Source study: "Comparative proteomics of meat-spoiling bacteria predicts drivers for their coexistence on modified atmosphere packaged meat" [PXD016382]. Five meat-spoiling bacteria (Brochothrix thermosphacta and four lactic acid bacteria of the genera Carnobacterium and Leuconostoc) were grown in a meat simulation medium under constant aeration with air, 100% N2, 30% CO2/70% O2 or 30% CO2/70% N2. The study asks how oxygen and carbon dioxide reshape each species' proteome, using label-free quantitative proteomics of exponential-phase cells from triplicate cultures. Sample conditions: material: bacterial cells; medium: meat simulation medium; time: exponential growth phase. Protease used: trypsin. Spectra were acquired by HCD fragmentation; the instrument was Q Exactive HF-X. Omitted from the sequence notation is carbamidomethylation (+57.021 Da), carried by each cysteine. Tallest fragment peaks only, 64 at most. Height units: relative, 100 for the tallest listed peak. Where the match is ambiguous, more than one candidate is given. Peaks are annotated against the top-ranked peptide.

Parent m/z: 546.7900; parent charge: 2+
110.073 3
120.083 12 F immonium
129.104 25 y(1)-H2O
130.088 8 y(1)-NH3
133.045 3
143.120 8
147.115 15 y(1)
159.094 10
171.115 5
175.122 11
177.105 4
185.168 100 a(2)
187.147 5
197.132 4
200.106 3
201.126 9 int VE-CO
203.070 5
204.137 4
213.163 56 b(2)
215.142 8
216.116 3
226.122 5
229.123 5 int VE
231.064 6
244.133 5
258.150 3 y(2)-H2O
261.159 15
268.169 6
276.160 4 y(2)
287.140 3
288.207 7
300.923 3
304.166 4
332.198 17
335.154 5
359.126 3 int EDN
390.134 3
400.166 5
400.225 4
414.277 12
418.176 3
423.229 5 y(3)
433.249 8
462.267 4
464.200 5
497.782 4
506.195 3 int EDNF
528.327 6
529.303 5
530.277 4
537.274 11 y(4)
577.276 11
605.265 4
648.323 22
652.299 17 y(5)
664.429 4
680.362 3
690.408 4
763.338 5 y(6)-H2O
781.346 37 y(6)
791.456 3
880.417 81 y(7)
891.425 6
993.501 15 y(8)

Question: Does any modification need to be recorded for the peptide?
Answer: No modification to report.

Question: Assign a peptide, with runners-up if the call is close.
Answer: VLVEDNFEK
Certainty: 99%
Other contenders: n/a

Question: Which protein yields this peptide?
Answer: Putative membrane protease (yhaJ, A0A1D2JT79, Brochothrix thermosphacta), residues 173 to 181.